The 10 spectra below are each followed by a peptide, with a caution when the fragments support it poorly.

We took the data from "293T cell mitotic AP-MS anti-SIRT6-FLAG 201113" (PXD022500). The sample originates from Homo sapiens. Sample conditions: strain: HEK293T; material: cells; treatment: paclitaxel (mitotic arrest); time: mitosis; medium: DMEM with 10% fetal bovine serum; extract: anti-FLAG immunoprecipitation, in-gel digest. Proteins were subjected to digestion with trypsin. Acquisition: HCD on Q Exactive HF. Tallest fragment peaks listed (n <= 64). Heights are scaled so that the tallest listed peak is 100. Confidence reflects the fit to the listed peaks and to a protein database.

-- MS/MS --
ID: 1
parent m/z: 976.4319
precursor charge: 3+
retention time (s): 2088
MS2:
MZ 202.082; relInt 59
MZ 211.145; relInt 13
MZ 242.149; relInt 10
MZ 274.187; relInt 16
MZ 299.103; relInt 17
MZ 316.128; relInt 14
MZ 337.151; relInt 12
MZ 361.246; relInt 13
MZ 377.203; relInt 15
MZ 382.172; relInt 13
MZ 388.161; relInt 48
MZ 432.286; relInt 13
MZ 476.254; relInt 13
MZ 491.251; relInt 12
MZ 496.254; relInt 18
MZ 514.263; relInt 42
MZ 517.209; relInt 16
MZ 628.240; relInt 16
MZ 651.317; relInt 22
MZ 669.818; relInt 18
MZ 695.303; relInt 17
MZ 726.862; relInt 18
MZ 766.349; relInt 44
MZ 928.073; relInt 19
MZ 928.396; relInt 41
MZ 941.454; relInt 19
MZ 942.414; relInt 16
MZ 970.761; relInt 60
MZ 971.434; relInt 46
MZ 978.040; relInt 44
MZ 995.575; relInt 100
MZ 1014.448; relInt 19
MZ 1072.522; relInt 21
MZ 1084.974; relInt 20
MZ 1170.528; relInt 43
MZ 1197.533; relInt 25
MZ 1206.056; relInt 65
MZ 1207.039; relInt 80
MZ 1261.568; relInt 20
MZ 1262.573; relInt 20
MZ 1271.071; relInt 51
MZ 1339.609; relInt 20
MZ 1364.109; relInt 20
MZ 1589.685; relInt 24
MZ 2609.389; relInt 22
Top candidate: unassigned

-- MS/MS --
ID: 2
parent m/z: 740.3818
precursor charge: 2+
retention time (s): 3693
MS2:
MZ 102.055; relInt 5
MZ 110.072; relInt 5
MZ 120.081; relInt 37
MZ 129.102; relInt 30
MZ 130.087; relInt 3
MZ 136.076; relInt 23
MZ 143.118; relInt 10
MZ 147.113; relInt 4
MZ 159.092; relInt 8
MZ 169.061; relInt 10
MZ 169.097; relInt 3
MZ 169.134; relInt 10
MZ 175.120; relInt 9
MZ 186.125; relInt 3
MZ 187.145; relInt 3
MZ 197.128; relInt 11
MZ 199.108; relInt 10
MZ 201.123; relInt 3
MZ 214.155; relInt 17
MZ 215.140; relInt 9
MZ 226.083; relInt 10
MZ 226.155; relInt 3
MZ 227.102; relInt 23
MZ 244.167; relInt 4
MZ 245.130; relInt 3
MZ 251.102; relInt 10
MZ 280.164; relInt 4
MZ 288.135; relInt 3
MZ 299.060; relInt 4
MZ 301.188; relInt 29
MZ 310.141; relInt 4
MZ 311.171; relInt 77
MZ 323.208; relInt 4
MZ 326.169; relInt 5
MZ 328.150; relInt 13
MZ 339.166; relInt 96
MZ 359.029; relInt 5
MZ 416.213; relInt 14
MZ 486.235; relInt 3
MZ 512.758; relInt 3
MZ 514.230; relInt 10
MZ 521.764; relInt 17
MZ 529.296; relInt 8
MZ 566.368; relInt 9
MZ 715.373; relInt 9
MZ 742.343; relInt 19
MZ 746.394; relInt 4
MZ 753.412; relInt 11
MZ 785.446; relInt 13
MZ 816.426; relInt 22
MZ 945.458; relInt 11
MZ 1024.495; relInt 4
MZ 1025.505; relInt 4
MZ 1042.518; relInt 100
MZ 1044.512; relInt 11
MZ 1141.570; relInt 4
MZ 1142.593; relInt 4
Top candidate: AD[Dehydrated]GIVPETWIDGPK
Match confidence: 90%
Mods: dehydration on D2
Error: +5.7 ppm
Bonds covered: 12 of 13
Labelled peaks: 1042.518 (y9) | 339.166 (b4) | 311.171 (a4) | 129.102 (y1-H2O) | 301.188 (y3) | 227.102 (internal PE) | 816.426 (y7) | 742.343 (internal PETWID) | 521.764 (y9++) | 416.213 (y4) | 328.150 (internal PET) | 945.458 (y8) | 197.128 (internal VP) | 199.108 (internal PE-CO) | 169.061 (b2) | 514.230 (internal PETW) | 169.134 (internal VP-CO) | 226.083 (b3) | 715.373 (y6) | 529.296 (y5) | 159.092 (imm(W)) | 102.055 (imm(E)) | 326.169 (internal VPE) | 310.141 (internal PET-H2O) | 1025.505 (y9-NH3) | 147.113 (y1) | 244.167 (y2) | 1024.495 (y9-H2O) | 130.087 (y1-NH3) | 512.758 (y9-H2O++) | 226.155 (y2-H2O) | 288.135 (internal TW)

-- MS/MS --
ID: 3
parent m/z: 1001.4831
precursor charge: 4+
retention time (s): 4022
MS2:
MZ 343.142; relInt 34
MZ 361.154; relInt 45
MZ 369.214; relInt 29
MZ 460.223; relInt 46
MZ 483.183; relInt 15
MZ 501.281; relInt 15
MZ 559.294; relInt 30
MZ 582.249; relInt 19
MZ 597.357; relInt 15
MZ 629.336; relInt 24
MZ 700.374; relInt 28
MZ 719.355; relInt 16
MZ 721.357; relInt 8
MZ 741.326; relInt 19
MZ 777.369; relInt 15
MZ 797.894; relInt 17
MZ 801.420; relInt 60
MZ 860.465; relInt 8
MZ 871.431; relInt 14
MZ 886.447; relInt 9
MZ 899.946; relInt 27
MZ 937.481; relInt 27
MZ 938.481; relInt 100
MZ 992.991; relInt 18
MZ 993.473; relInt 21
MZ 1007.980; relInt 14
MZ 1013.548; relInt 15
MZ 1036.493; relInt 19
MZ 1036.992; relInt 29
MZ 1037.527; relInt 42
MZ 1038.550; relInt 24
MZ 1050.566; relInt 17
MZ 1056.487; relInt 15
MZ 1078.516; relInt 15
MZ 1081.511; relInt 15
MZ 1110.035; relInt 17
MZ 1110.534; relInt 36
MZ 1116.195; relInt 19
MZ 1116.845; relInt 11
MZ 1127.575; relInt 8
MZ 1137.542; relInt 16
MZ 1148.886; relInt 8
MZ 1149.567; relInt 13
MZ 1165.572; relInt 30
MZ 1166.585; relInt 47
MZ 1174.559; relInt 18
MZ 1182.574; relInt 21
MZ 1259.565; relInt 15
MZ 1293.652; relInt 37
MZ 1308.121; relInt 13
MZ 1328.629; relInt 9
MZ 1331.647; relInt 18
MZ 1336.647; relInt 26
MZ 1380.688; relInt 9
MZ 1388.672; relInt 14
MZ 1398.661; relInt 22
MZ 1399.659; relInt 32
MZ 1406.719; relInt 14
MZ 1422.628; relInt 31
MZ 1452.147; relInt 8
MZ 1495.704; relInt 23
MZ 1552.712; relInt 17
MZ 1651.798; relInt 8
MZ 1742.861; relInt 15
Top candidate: VTC[Carbamidomethyl]VVVDISKDDPEVQFSWFVD[Carbamidomethyl]DVEVHTAQTQPR
Match confidence: 15%
Not ruled out: VTC[Carbamidomethyl]VVVDISK[Carbamidomethyl]DDPEVQFSWFVDDVEVHTAQTQPR (prob. 15%); VTC[Carbamidomethyl]VVVDISKDDPE[Carbamidomethyl]VQFSWFVDDVEVHTAQTQPR (prob. 10%); VTC[Carbamidomethyl]VVVD[Carbamidomethyl]ISKDDPEVQFSWFVDDVEVHTAQTQPR (prob. 10%)
The fragments leave the site open.
Labelled peaks (top candidate): 938.481 (y8) | 801.420 (y7) | 1166.585 (y10) | 460.223 (b4) | 361.154 (b3) | 1110.534 (y18++ isotope) | 343.142 (b3-H2O) | 559.294 (b5) | 1036.992 (y17++ isotope) | 700.374 (y6) | 899.946 (y15++) | 1336.647 (y22++) | 629.336 (y5) | 1036.493 (y17++) | 1331.647 (b12) | 992.991 (y16++) | 1110.035 (y18++) | 1552.712 (y13) | 501.281 (y4) | 1149.567 (y10-NH3) | 1380.688 (y12) | 1651.798 (y14) | 1148.886 (y29+++)

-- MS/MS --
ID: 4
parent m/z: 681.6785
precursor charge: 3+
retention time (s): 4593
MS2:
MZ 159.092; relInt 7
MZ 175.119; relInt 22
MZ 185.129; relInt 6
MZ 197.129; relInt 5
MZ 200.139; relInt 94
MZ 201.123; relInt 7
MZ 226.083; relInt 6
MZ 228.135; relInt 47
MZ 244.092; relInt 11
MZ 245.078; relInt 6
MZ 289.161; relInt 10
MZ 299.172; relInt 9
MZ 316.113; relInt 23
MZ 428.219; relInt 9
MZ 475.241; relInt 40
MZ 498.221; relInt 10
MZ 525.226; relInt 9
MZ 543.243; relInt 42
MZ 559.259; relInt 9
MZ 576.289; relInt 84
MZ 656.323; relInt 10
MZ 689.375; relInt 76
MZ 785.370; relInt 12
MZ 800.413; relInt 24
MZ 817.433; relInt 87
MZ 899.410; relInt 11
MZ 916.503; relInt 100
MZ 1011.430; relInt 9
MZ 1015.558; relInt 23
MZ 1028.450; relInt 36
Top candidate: [Carbamidomethyl]-GLAEDIENEVVQITWNR
Match confidence: 70%
Labelled peaks: 916.503 (y7) | 200.139 (a2) | 817.433 (y6) | 576.289 (y4) | 689.375 (y5) | 228.135 (b2) | 543.243 (b5) | 475.241 (y3) | 1028.450 (b9) | 800.413 (y6-NH3) | 316.113 (internal AED) | 1015.558 (y8) | 175.119 (y1) | 785.370 (b7) | 899.410 (b8) | 244.092 (internal EN) | 289.161 (y2) | 656.323 (b6) | 1011.430 (b9-NH3) | 428.219 (b4) | 559.259 (y4-NH3) | 525.226 (b5-H2O) | 299.172 (b3) | 159.092 (imm(W)) | 226.083 (internal EN-H2O) | 185.129 (internal LA) | 245.078 (internal ED)

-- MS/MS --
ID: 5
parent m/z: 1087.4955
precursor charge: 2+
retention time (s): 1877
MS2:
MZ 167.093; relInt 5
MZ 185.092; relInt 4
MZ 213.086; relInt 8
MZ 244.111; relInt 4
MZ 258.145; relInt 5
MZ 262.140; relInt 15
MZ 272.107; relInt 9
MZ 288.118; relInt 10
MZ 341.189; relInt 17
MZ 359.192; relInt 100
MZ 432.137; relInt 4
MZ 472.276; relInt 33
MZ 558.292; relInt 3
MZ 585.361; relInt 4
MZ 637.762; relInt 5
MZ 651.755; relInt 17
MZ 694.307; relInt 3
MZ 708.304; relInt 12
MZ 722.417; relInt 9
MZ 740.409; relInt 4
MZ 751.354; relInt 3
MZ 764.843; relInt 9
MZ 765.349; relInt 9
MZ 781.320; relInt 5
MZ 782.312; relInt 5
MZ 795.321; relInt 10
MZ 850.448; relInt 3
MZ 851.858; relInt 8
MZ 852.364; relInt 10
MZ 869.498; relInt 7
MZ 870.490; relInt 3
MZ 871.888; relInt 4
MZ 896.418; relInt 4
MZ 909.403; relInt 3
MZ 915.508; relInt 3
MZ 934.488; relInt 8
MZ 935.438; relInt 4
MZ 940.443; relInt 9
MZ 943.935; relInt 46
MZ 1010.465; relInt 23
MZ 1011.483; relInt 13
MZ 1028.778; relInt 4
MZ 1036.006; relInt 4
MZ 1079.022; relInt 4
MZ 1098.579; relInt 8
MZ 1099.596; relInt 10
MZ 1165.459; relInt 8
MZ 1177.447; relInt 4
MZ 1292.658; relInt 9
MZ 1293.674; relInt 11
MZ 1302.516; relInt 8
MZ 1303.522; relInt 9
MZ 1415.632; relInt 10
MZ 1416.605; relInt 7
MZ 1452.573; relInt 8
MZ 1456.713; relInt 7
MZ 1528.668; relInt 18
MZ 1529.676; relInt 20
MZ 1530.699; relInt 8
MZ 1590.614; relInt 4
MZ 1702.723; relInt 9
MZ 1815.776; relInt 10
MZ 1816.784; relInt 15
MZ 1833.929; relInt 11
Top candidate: TADPC[Propionamide]C[Carbamidomethyl]YGHTQFHLLPDK
Match confidence: 70%
Labelled peaks: 359.192 (y3) | 943.935 (y15++) | 472.276 (y4) | 262.140 (y2) | 1816.784 (b15 isotope) | 1815.776 (b15) | 852.364 (b14++ isotope) | 288.118 (b3) | 795.321 (b13++) | 1292.658 (y11) | 722.417 (y6) | 272.107 (internal PC[Propionamide]) | 1702.723 (b14) | 1098.579 (y9) | 213.086 (internal DP) | 851.858 (b14++) | 1452.573 (b12) | 869.498 (y7) | 244.111 (internal PC[Propionamide]-CO) | 935.438 (y15-NH3++) | 585.361 (y5) | 1177.447 (b10) | 432.137 (internal PC[Propionamide]C[Carbamidomethyl]) | 185.092 (internal DP-CO)

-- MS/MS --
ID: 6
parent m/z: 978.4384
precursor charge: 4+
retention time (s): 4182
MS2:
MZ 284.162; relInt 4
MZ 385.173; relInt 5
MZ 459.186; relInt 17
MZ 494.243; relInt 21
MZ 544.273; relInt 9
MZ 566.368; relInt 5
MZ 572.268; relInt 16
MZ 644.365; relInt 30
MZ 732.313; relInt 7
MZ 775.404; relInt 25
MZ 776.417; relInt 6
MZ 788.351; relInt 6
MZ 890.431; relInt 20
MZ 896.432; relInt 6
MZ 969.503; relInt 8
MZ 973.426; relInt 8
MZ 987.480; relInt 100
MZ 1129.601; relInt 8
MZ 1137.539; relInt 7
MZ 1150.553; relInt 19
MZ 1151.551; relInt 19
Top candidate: SNQELSEQGTSFSQTC[Carbamidomethyl]LTQFLEDEYPDMPTEGIK picked at isotope +1
Match confidence: 65%
Not ruled out: SNQELSEQGTSFSQTC[Carbamidomethyl]LTQ[Deamidated]FLEDEYPDMPTEGIK (prob. 10%); SNQELSEQGTSFSQ[Deamidated]TC[Carbamidomethyl]LTQFLEDEYPDMPTEGIK (prob. 10%)
Deamidation and a 13C precursor both add about 1 Da.
Labelled peaks (top candidate): 987.480 (y9) | 644.365 (y6) | 775.404 (y7) | 494.243 (y9++) | 890.431 (y8) | 1151.551 (y10 isotope) | 1150.553 (y10) | 459.186 (b4) | 572.268 (b5) | 544.273 (a5) | 973.426 (b9) | 788.351 (b7) | 385.173 (internal PTEG)

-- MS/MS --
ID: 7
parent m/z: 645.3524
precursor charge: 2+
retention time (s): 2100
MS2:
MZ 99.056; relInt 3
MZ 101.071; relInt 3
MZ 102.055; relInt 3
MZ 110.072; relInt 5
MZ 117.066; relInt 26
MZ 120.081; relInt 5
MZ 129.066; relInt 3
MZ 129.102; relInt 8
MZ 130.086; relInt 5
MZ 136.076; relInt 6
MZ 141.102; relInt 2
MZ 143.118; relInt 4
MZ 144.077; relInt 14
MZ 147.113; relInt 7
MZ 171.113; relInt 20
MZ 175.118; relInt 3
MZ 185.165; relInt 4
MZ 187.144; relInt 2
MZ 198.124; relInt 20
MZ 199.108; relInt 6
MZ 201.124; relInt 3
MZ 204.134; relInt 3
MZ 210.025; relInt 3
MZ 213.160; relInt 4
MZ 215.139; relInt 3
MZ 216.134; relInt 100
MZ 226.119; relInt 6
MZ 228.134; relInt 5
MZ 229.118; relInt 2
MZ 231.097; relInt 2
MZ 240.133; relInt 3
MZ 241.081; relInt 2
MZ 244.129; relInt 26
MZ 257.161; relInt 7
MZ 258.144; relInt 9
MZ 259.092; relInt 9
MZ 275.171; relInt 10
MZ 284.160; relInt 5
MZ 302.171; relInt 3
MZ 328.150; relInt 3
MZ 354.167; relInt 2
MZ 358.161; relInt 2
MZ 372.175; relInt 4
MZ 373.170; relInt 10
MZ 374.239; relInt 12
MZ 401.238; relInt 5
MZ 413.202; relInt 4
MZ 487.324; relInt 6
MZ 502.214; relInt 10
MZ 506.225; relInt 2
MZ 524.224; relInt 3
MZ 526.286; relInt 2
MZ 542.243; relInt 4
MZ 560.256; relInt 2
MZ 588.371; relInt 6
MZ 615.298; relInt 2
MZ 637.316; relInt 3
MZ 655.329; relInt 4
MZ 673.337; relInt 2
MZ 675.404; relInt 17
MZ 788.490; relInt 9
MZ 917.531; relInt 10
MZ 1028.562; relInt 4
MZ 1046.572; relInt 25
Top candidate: [Carbamidomethyl]-SVEEISTLVQK
Match confidence: 70%
Labelled peaks: 216.134 (a2) | 117.066 (a1) | 244.129 (b2) | 1046.572 (y9) | 675.404 (y6) | 374.239 (y3) | 275.171 (y2) | 502.214 (b4) | 917.531 (y8) | 373.170 (b3) | 258.144 (y2-NH3) | 788.490 (y7) | 259.092 (internal EE) | 129.102 (y1-H2O) | 257.161 (y2-H2O) | 147.113 (y1) | 226.119 (b2-H2O) | 487.324 (y4) | 588.371 (y5) | 284.160 (internal IST-H2O) | 228.134 (internal VQ) | 401.238 (internal STLV) | 130.086 (y1-NH3) | 1028.562 (y9-H2O) | 372.175 (internal EEI) | 213.160 (internal LV) | 185.165 (internal LV-CO) | 102.055 (imm(E)) | 215.139 (internal TL) | 201.124 (internal IS) | 302.171 (internal IST) | 101.071 (imm(Q)) | 615.298 (b5) | 354.167 (internal EEI-H2O) | 229.118 (internal VE) | 241.081 (internal EE-H2O) | 358.161 (internal VEE) | 187.144 (internal TL-CO) | 231.097 (internal EE-CO)

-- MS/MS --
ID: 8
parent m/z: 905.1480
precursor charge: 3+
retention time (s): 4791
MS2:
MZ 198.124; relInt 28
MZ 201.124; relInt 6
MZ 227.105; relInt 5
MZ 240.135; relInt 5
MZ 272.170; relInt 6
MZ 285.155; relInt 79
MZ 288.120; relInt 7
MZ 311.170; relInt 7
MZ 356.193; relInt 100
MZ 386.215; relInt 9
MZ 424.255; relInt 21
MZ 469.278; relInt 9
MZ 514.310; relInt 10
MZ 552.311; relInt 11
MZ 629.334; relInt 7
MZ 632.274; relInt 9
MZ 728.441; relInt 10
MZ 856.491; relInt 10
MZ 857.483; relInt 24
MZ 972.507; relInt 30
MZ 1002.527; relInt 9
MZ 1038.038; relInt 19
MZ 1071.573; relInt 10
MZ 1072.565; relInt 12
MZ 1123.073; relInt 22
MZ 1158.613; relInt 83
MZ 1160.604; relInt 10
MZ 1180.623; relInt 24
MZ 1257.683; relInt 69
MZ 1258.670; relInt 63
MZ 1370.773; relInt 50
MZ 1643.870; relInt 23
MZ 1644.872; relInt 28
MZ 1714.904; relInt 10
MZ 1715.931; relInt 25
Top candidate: [Carbamidomethyl]-INALTAASEAAC[Carbamidomethyl]LIVSVDETIKNPR
Match confidence: 75%
Labelled peaks: 356.193 (b3) | 1158.613 (y10) | 285.155 (b2) | 1257.683 (y11) | 1370.773 (y12) | 972.507 (y8) | 1644.872 (y14 isotope) | 857.483 (y7) | 1643.870 (y14) | 1123.073 (y21++) | 1072.565 (y20++) | 552.311 (b5-H2O) | 514.310 (y4) | 728.441 (y6) | 1714.904 (y15) | 1071.573 (y9) | 386.215 (y3) | 469.278 (b4) | 629.334 (y11++) | 288.120 (internal ASE) | 272.170 (y2)

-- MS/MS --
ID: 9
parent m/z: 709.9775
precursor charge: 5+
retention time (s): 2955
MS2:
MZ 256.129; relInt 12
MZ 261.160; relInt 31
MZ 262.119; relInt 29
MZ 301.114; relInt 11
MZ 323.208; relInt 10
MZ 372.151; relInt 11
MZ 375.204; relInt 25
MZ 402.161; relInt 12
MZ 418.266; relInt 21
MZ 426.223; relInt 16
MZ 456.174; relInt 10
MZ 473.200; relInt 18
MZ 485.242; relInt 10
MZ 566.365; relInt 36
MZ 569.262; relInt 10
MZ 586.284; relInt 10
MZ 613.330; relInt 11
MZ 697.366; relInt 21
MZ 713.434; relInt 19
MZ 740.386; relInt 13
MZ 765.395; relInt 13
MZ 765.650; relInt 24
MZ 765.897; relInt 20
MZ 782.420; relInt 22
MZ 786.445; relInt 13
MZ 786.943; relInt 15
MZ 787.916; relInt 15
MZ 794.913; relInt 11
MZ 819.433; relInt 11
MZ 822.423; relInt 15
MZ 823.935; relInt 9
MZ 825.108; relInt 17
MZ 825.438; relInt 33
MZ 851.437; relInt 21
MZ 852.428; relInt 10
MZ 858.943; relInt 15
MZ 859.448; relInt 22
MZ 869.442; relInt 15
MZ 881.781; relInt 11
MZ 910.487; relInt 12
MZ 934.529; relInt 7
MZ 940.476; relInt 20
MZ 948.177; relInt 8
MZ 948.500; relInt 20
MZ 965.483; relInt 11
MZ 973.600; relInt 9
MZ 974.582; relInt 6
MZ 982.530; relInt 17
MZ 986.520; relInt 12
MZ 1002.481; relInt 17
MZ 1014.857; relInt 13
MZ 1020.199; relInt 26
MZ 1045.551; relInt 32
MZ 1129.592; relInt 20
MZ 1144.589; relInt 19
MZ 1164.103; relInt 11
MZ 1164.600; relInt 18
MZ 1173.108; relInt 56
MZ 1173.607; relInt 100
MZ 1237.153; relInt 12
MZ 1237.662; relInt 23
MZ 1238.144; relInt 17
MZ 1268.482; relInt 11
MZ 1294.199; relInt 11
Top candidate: IFNITDNAAIKPGTPLYAAH[Carbamidomethyl]FRPGQYVDVTAK
Match confidence: 25%
Not ruled out: IFNITDNAAIKPGTPLYAAHFRPGQYVD[Carbamidomethyl]VTAK (prob. 10%)
The fragments leave the site open.
Labelled peaks (top candidate): 1173.607 (y21++ isotope) | 1173.108 (y21++) | 825.438 (b16-NH3++) | 1045.551 (y18++) | 261.160 (b2) | 1020.199 (y28+++) | 375.204 (b3) | 1237.662 (y22++ isotope) | 859.448 (y15++ isotope) | 782.420 (y21+++) | 418.266 (y4) | 697.366 (y18+++) | 940.476 (y16++) | 1164.600 (y21-NH3++) | 825.108 (y22+++) | 858.943 (y15++) | 787.916 (y13++) | 1237.153 (y22++) | 986.520 (b19++) | 402.161 (internal TDNA) | 256.129 (internal PGT) | 301.114 (internal DNA) | 1164.103 (y21-H2O++) | 372.151 (internal DNAA) | 948.177 (y26+++)

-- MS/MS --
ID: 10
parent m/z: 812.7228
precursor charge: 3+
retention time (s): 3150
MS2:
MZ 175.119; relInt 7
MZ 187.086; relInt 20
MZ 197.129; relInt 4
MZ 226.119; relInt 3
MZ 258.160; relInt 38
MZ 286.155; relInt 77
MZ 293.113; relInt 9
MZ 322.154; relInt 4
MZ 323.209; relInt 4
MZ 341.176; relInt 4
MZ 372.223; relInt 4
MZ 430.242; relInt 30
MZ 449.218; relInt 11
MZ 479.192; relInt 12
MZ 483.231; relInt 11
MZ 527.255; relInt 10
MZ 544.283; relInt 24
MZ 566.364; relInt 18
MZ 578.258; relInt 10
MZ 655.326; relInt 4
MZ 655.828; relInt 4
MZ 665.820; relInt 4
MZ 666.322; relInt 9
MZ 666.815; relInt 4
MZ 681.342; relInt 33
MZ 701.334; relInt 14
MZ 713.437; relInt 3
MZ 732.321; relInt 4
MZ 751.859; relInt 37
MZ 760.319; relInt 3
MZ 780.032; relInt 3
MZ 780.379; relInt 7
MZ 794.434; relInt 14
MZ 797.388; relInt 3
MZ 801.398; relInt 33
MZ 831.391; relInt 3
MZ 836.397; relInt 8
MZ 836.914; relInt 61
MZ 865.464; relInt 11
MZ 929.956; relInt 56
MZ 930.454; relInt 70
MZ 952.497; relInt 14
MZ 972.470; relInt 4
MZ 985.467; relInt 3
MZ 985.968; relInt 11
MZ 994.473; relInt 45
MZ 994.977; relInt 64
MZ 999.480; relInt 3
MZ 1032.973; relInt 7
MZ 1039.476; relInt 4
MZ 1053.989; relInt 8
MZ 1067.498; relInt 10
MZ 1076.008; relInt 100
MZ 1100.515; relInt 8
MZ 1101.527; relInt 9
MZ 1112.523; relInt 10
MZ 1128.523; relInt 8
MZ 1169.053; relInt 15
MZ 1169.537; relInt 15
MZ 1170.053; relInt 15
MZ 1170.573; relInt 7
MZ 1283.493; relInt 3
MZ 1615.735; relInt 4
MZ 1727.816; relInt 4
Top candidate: unknown